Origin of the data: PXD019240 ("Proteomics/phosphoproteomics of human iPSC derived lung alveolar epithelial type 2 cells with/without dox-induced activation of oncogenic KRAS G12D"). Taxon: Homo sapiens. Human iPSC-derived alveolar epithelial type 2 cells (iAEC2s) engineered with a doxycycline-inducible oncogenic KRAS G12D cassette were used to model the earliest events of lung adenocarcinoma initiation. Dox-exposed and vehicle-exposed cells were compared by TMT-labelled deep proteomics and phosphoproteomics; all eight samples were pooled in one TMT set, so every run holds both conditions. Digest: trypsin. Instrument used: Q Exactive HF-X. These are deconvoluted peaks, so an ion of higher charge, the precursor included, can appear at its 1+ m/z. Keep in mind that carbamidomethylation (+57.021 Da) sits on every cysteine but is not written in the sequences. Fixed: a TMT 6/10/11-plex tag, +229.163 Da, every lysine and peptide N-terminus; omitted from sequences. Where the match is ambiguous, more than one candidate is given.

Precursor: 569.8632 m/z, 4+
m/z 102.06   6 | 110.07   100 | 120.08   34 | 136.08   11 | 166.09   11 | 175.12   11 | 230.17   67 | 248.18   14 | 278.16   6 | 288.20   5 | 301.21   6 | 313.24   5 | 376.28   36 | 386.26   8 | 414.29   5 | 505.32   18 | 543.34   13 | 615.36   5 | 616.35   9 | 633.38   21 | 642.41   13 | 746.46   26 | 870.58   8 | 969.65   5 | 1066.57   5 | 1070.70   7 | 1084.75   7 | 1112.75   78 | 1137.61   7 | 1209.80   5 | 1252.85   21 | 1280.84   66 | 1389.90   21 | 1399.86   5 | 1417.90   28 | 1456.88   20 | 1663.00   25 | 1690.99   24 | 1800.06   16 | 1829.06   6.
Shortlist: {"ALEVIKPAHILQEK": "confident"}
Mods: only the fixed ones | Intensity explained: 70% | Protein: Eukaryotic translation initiation factor 3 subunit A (EIF3A, Q14152) | Neutral mass: 2275.424 Da
Peak annotations: immonium H (110.07), b6 (1112.75), tag ion (230.17), b8 (1280.84), y1 (376.28), b9 (1417.90), y4 (746.46), a9 (1389.90), y3 (633.38), a8 (1252.85), y2 (505.32), b3 (543.34), b4 (642.41), y3-NH3 (616.35), a6 (1084.75), immonium E (102.06), b1 (301.21), b7 (1209.80), y3-H2O (615.36), b2 (414.29)